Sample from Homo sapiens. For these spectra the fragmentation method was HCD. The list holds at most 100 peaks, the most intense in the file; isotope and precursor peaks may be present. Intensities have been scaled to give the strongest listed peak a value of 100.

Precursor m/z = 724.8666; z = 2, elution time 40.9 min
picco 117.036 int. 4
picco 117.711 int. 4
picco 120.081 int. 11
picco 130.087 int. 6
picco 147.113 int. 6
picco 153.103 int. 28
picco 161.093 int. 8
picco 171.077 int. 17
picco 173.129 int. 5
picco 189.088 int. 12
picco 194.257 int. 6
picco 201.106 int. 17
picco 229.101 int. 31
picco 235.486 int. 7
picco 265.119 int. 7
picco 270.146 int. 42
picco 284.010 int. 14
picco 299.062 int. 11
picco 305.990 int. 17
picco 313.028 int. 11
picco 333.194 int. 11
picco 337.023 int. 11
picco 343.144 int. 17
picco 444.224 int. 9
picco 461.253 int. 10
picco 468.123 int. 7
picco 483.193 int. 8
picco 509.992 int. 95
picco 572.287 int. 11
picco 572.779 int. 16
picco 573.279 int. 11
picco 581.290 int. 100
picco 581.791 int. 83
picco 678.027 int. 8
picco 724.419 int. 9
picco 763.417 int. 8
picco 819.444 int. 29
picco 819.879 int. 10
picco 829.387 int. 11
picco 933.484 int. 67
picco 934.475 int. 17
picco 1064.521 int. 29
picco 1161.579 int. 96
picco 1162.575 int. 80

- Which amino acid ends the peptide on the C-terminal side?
  Residue: lysine (K).

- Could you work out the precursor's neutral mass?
  In daltons, 1447.719, from (m/z − 1.00728) × 2.

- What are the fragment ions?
  m/z 130.087: y1-NH3
m/z 147.113: y1
m/z 161.093: a2
m/z 171.077: b2-H2O
m/z 189.088: b2
m/z 201.106: int PM-CO
m/z 229.101: int PM
m/z 270.146: b3-H2O
m/z 333.194: y2
m/z 343.144: int PMN
m/z 444.224: y3-NH3
m/z 461.253: y3
m/z 572.287: y10-H2O++
m/z 572.779: y10-NH3++
m/z 573.279: y10-NH3++ isotope
m/z 581.290: y10++
m/z 581.791: y10++ isotope
m/z 819.444: y7
m/z 933.484: y8
m/z 1064.521: y9
m/z 1161.579: y10
m/z 1162.575: y10 isotope

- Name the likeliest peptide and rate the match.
  TSVPMNGTSIQWK
ID confidence: 0.99
Also possible: none in contention

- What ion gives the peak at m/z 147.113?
  m/z 147.113 represents y1, namely the last residue (K), charge 1+.